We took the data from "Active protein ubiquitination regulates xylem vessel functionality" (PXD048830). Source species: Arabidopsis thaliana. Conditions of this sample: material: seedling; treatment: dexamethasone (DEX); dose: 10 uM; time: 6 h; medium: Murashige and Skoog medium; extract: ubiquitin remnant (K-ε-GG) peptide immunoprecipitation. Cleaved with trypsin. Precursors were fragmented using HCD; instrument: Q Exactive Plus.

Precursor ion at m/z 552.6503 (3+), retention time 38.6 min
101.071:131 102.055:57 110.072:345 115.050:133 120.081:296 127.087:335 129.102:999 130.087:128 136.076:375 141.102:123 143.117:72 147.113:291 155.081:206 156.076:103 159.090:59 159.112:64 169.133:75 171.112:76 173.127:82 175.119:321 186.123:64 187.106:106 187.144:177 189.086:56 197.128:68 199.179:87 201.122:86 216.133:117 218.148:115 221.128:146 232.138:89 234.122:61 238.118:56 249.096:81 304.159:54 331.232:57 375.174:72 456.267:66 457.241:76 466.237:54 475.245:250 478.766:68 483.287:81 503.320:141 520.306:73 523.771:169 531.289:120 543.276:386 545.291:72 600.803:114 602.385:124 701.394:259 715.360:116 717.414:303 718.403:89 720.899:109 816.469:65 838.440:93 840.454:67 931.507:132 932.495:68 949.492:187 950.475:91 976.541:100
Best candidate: KSPVAK[+114.0429]DVDVTALAK
How sure: confident, 99%
Modified residues: a diglycine remnant of ubiquitin on K6 | Elemental formula: C72H126N20O24 | Precursor mass error: +2.2 ppm | Intensity explained: 30% | Bonds covered: 10 of 14 | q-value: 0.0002 | Measured neutral mass: 1654.929 Da | Order not fixed by the main ion series: K1-S2, P3-A5, T11-A12
Assignments: 129.102 (y1-H2O), 717.414 (y7), 147.113 (y1), 503.320 (y5), 931.507 (y9), 130.087 (y1-NH3), 602.385 (y6), 216.133 (b2), 218.148 (y2), 720.899 (y13²⁺), 201.122 (y2-NH3), 483.287 (b5), 840.454 (b7), 816.469 (y8), 331.232 (y3)